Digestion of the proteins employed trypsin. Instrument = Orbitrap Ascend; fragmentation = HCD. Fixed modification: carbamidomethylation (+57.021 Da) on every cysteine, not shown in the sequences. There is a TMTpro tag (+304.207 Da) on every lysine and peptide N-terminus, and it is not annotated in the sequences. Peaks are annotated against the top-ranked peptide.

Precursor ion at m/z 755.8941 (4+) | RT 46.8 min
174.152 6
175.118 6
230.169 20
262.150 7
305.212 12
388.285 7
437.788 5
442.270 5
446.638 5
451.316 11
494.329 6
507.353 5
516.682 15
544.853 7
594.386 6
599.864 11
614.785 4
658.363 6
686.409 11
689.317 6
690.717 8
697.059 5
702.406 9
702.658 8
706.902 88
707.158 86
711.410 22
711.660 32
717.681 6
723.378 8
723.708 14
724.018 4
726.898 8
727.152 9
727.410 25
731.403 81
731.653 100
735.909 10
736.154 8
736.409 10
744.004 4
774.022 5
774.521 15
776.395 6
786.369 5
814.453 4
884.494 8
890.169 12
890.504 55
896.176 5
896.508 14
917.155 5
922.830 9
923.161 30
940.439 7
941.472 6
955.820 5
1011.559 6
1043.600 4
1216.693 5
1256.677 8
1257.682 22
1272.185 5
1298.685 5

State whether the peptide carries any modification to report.
Modified: yes (phosphorylation on S6 and phosphorylation on S10).

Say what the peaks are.
mz,ion
451.316,y1 +K
599.864,y5^2+
776.395,y8^2+ +GES[Phospho]
442.270,b1 +H
437.788,b2^2+ +K
494.329,b3^2+ +L
544.853,b4^2+ +T
594.386,b5^2+ +V
940.439,b11^2+
727.410,y8-H3PO4^2+
686.409,b7-H3PO4^2+
731.403,parent-H3PO4^4+
305.212,cleaved tag
731.653,parent-H3PO4^4+ isotope

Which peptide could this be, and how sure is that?
HKLTVS[Phospho]DGES[Phospho]GEEKK
How sure: high